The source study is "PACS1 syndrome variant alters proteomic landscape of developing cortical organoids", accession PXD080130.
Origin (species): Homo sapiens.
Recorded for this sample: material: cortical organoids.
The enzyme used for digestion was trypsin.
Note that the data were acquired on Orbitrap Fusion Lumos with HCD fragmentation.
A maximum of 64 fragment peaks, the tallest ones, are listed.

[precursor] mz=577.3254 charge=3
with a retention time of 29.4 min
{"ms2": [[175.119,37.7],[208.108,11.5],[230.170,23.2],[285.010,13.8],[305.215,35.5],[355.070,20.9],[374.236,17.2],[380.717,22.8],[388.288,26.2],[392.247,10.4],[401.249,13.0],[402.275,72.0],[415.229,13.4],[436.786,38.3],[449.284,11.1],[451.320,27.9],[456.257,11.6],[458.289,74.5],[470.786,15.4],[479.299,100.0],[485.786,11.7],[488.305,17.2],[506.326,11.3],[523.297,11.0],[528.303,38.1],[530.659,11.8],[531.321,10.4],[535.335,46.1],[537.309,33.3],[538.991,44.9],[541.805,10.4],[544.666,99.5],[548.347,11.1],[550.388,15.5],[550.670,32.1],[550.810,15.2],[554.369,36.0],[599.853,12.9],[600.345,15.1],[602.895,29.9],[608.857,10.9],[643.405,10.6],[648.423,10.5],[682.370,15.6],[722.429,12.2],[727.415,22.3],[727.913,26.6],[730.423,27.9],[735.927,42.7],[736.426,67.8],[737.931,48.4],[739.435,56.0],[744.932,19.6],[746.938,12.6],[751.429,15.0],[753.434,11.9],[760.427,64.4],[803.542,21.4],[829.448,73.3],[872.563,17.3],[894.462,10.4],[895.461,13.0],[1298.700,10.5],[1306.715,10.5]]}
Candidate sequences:
1. [TMTpro]-SRPDS[Phospho]PRVK[TMTpro], secure, 99%
Molecular formula: C59[13C]14H127N18[15N]4O23P | Monoisotopic mass: 1728.9533 Da | Precursor mass error: +0.6 ppm | Intensity explained: 31% | Cleavages seen: 6 of 8 | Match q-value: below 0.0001 | Protein's organism: Homo sapiens | Observed mass: 1728.954 Da | Residues the ladder does not order: P3-D4, P6-R7
Fragment assignments: 305.22 intact tag | 380.72 b4++ | 392.25 b1 | 402.28 y4++ | 415.23 b5-H3PO4++ | 436.79 y5-H3PO4++ | 451.32 y1 | 531.32 b2-NH3 | 541.81 b7-H3PO4++ | 544.67 precursor-H3PO4+++ | 548.35 b2 | 550.39 y2 | 760.43 b4 | 803.54 y4 | 829.45 b5-H3PO4 | 872.56 y5-H3PO4